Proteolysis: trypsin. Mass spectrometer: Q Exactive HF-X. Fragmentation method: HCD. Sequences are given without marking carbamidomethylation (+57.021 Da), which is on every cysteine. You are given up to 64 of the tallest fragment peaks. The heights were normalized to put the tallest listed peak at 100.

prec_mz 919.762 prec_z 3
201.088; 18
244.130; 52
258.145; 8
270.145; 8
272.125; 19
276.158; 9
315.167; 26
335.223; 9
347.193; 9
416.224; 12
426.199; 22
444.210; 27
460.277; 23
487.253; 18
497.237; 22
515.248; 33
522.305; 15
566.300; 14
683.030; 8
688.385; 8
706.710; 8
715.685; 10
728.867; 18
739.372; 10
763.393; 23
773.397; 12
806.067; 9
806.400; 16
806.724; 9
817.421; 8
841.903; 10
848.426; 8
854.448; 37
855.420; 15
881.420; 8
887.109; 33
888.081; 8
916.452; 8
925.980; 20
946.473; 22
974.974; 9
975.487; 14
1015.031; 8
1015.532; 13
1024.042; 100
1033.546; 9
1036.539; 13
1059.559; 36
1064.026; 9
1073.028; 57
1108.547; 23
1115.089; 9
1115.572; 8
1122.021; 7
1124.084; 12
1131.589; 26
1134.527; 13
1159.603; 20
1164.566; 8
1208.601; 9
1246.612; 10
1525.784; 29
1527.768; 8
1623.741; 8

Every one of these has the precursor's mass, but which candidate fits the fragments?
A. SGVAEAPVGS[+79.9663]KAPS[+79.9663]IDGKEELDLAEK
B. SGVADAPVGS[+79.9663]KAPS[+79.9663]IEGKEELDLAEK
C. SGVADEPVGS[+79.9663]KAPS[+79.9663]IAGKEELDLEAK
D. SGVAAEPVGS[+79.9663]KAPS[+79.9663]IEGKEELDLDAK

Option A: SGVAEAPVGS[+79.9663]KAPS[+79.9663]IDGKEELDLAEK.

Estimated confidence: near certain
Fragment matches: internal-AE (201.088), b3 (244.130), y2-18 (258.145), internal-AEA (272.125), y2 (276.158), b4 (315.167), y3 (347.193), b5-18 (426.199), b5 (444.210), y4 (460.277), a6 (487.253), b6-18 (497.237), b6 (515.248), y10^2+ (566.300), y6 (688.385), y14-98^2+ (763.393), precursor-98^3+ (887.109), y8 (946.473), y18-98^2+ (974.974), b12-98 (1036.539), y20-98^2+ (1073.028), y21-98^2+ (1108.547), y20^2+ (1122.021), y10 (1131.589), b12 (1134.527), y23-98^2+ (1208.601), y11 (1246.612), y14-98 (1525.784), y14 (1623.741)